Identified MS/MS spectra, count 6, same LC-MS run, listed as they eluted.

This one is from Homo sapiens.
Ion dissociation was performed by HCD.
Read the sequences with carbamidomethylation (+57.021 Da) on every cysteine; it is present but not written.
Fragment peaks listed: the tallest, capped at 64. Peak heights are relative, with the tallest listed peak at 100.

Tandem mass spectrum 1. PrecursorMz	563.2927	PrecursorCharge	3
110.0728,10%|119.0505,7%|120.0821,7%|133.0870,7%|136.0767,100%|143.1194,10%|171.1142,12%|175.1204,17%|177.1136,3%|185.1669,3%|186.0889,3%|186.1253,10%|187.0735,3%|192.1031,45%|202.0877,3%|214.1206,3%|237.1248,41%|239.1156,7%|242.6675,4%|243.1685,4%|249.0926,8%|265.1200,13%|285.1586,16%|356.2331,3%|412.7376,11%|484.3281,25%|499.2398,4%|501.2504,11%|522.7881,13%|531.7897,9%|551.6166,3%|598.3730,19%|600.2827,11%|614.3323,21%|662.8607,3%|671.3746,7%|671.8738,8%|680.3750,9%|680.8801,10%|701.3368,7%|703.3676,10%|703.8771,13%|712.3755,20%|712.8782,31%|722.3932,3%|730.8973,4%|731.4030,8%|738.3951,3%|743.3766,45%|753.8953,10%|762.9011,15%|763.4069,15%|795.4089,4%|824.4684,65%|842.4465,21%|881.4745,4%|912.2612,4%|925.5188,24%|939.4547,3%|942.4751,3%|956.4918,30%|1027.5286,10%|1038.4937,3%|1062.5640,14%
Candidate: YTTM[Oxidation]IHTPENPVIR, probability 0.99
Chemical formula: C74H118N20O23S
Intensity explained: 56%
Backbone bonds with an ion: 8 of 13
Residues the ladder does not order: T3-I5, P8-E9, P11-I13
Explained peaks:
Imm-Y 136.08
y7 824.47
a2 237.12
y12^2 M+1 712.88
y4 484.33
y8 925.52
y12^2 712.38
y5 598.37
y1 175.12
y13^2 M+1 763.41
y13^2 762.90
b2 265.12
y9-H2O^2 522.79
y7^2 412.74
y12-CH4SO^2 M+1 680.88
Imm-H 110.07
y13-H2O^2 753.90
y12-H2O^2 703.37
y12-CH4SO^2 680.38
y9^2 531.79
internal-TM[Oxidation] 249.09
internal-HT 239.12
internal-TM[Oxidation]IH 499.24
y13-CH4SO^2 730.90
y4^2 242.67

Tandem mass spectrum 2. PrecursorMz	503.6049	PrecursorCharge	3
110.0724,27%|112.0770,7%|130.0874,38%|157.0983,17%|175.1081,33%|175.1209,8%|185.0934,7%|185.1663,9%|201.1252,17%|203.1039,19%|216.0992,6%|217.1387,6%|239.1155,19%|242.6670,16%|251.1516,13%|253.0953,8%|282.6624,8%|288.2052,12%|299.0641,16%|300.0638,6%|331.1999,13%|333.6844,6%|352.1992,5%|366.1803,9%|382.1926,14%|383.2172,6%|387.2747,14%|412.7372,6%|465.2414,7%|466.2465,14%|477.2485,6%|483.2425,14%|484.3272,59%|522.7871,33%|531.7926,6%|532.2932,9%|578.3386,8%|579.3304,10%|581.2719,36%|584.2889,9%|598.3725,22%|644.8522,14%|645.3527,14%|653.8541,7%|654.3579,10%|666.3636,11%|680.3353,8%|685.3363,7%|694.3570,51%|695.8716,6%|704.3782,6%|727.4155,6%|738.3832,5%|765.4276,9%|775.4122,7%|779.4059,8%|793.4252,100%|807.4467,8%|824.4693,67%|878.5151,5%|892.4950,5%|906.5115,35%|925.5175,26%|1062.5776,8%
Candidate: TTMIHTPENPVIR, probability 0.99
Chemical formula: C65H109N19O20S
Intensity explained: 51%
Backbone bonds with an ion: 11 of 12
Residues the ladder does not order: M3-I4
Explained peaks:
y7 824.47
y4 484.33
a2 175.11
y9-H2O^2 522.79
Imm-H 110.07
y8 925.52
y5 598.37
internal-HT 239.12
b2 203.10
y4^2 242.67
internal-MIH 382.19
y11-H2O^2 M+1 645.35
y3 387.27
y11-H2O^2 644.85
internal-TMIH 483.24
internal-IH 251.15
y2 288.21
y11^2 M+1 654.36
y10-H2O^2 579.33
b5 584.29
y7-NH3 807.45
y9 1062.58
y1 175.12
b6 685.34
b2-H2O 185.09
y11^2 653.85
y9^2 531.79
y6 727.42
y12-NH3^2 695.87
y7^2 412.74
y12^2 704.38
internal-IHT 352.20

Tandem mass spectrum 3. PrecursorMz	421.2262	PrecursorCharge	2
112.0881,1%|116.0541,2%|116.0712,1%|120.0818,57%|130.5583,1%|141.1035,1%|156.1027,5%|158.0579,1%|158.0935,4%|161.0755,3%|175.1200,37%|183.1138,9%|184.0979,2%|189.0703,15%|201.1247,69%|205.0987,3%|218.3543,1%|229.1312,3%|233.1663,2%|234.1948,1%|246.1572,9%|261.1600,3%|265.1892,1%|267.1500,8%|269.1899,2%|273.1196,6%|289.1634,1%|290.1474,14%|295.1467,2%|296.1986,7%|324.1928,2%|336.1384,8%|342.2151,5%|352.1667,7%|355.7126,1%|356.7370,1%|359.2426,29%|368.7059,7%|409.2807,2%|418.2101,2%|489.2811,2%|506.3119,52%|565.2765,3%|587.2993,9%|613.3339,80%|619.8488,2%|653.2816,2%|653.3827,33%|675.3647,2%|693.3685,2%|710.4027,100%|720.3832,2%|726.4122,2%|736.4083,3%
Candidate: MGFFLAR, probability 0.99
Chemical formula: C40H60N10O8S
Intensity explained: 61%
Backbone bonds with an ion: 6 of 6
Residues the ladder does not order: none
Explained peaks:
y6 710.40
Imm-F 120.08
y4 506.31
y1 175.12
y5 653.38
y3 359.24
b2 189.07
y2 246.16
b3 336.14
internal-FF-CO 267.15
internal-GFF 352.17
y3-NH3 342.22
y1-NH3 158.09
y2-NH3 229.13
a2 161.08
internal-GF 205.10
internal-FL 261.16
internal-FF 295.15
y4-NH3 489.28
internal-FL-CO 233.17
Imm-R-NH3 112.09

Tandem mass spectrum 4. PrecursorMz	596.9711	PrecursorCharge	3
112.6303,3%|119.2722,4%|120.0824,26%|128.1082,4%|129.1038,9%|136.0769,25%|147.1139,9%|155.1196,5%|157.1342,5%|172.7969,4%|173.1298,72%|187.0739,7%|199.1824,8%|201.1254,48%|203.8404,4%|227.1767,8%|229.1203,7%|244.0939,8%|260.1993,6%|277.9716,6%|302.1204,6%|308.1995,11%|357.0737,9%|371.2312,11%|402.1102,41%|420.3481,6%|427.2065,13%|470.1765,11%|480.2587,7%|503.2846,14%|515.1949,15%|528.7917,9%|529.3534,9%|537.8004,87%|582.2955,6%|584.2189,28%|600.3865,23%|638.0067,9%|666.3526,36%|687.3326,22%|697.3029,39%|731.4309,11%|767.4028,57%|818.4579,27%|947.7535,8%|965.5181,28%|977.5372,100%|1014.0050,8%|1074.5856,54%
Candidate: [Acetyl]-VCGENLPPLTYDQLK, probability 0.99
Chemical formula: C79H125N19O26S
Intensity explained: 54%
Backbone bonds with an ion: 8 of 14
Residues the ladder does not order: V1-C2, G3-L6, P8-L9, D12-Q13
Explained peaks:
y8 977.54
y9^2 537.80
y6 767.40
y9 1074.59
b6-H2O 697.30
y5 666.35
b5-H2O 584.22
Imm-Y 136.08
y4 503.28
b4-H2O 470.18
y3-NH3 371.23
internal-LPP 308.20
y1 147.11
y9-H2O^2 528.79
y1-H2O 129.10
internal-EN 244.09
internal-GE 187.07
b2 302.12
y2 260.20

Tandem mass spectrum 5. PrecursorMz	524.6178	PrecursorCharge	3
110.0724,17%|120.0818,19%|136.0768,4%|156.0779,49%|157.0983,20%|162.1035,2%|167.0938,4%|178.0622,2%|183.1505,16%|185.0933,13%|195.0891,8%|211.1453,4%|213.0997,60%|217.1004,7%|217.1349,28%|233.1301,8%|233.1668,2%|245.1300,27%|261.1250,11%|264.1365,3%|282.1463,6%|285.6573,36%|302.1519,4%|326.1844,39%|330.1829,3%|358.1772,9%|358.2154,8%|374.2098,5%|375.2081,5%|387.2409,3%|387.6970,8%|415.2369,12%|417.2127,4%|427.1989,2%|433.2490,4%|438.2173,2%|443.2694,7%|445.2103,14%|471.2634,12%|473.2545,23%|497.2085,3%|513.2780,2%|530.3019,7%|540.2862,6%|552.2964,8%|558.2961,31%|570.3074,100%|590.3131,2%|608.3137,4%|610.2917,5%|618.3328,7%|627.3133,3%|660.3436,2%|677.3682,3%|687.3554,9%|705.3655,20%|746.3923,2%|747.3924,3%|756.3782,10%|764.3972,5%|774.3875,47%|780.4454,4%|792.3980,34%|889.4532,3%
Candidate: SPPYIFSPIPFLGH, probability 0.99
Chemical formula: C79H110N16O18
Intensity explained: 88%
Backbone bonds with an ion: 12 of 13
Residues the ladder does not order: S1-P2
Explained peaks:
y5 570.31
y2 213.10
y1 156.08
b7-H2O 774.39
y3 326.18
y5^2 285.66
b7 792.40
b5 558.30
internal-PF-CO 217.13
internal-PF 245.13
y4 473.25
a2 157.10
b6 705.37
Imm-F 120.08
Imm-H 110.07
internal-PI-CO 183.15
b4 445.21
b2 185.09
internal-PFLG 415.24
internal-PPYI 471.26
internal-PY 261.13
b6-H2O 687.36
internal-PPY 358.18
internal-IPF 358.22
internal-PY-CO 233.13
y2-H2O 195.09
a5 530.30
internal-PPYIF 618.33
b3 282.15
b5-H2O 540.29
internal-PYI 374.21
Imm-Y 136.08
a4 417.21
internal-PI 211.15
internal-PYIFS 608.31
y7 780.45
b8 889.45
b3-H2O 264.14
a6 677.37
b4-H2O 427.20

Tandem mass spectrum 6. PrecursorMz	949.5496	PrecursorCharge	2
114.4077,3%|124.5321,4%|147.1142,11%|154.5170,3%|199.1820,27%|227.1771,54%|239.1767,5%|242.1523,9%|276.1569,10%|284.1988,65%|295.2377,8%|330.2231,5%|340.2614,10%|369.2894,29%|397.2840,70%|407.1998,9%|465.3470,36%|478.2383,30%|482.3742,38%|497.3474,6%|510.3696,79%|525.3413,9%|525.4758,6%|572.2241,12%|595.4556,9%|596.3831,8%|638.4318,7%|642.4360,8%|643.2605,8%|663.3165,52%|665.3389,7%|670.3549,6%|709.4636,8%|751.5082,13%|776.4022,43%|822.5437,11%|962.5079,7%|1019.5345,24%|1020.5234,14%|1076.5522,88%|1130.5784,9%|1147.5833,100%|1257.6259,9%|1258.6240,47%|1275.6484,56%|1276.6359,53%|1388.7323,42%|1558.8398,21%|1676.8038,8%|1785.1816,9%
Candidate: LLLGLLQAGGSVLGQAMEK, probability 0.99
Chemical formula: C84H148N22O25S
Intensity explained: 79%
Backbone bonds with an ion: 15 of 18
Residues the ladder does not order: S11-V12, G14-Q15
Explained peaks:
y12 1147.58
y11 1076.55
b5 510.37
b4 397.28
internal-LLG 284.20
y13 1275.65
b2 227.18
y6 663.32
y13-NH3 1258.62
y7 776.40
y14 1388.73
a5 482.37
y4 478.24
a4 369.29
a2 199.18
y10 1019.53
y16 1558.84
b7 751.51
y1 147.11
b8 822.54
b3 340.26
y2 276.16
internal-LQ 242.15
y13-H2O 1257.63
y3 407.20
y9 962.51